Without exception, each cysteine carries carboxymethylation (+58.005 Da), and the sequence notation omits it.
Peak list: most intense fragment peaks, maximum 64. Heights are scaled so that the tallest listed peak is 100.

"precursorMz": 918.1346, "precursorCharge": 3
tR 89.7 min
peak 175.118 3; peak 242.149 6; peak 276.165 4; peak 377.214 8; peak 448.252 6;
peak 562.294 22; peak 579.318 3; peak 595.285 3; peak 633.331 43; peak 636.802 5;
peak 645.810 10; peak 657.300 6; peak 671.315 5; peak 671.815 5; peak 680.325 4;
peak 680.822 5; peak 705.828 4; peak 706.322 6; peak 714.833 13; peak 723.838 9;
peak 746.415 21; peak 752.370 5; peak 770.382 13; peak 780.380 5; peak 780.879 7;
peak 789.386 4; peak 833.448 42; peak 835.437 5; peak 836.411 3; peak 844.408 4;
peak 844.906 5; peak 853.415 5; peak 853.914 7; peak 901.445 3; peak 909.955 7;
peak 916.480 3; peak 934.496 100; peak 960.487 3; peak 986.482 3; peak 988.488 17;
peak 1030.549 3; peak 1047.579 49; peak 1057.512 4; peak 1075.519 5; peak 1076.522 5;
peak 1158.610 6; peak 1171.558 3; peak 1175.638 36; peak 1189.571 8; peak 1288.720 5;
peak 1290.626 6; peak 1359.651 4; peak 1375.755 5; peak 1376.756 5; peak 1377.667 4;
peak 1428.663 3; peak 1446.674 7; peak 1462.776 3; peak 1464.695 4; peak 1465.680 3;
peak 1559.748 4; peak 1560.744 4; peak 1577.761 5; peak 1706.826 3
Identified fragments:
175.118 → y1
276.165 → y2
377.214 → y3
448.252 → y4
562.294 → y5
633.331 → y6
746.415 → y7
833.448 → y8
934.496 → y9
1047.579 → y10
1175.638 → y11
1288.720 → y12
1375.755 → y13
1462.776 → y14
657.300 → b6
770.382 → b7
988.488 → b9
1075.519 → b10
1189.571 → b11
595.285 → b11^2
645.810 → b12^2
1577.761 → b15
789.386 → b15^2
853.415 → b16^2
909.955 → b17^2
960.487 → b18^2
916.480 → y9-18
1030.549 → y10-17
1158.610 → y11-17
579.318 → y11-18^2
752.370 → b7-18
1057.512 → b10-18
1171.558 → b11-18
636.802 → b12-18^2
680.325 → b13-18^2
1446.674 → b14-18
723.838 → b14-18^2
1559.748 → b15-18
1560.744 → b15-17
780.380 → b15-18^2
844.408 → b16-18^2
844.906 → b16-17^2
901.445 → b17-17^2
242.149 → internal-LQ
680.822 → b13-18^2 iso1
780.879 → b15-18^2 iso1
853.914 → b16^2 iso1
1076.522 → b10 iso1
1376.756 → y13 iso1
Putative peptide: FAAEHTIFASNTSSLQITSLANATTR
Confidence in the match: 0.99
Modified residues: none
Formula: C119H190N34O41
Monoisotopic mass: 2751.3828 Da
Error: -0.3 ppm
Matched intensity: 89%
Bond coverage: 19 of 25
Source protein: Hydroxyacyl-coenzyme A dehydrogenase, mitochondrial (HADH, P00348)
Residues: 137-162
Taxon: Sus scrofa
Observed mass: 2751.382 Da
Order taken from the database: F1-T6, F8-A9

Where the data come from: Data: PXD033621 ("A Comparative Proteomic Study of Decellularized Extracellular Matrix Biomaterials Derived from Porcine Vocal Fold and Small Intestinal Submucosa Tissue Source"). The sample derives from Sus scrofa. Recorded for this sample: material: vocal fold; treatment: native (not decellularized). Cleavage enzyme: trypsin. Source instrument: Orbitrap Fusion.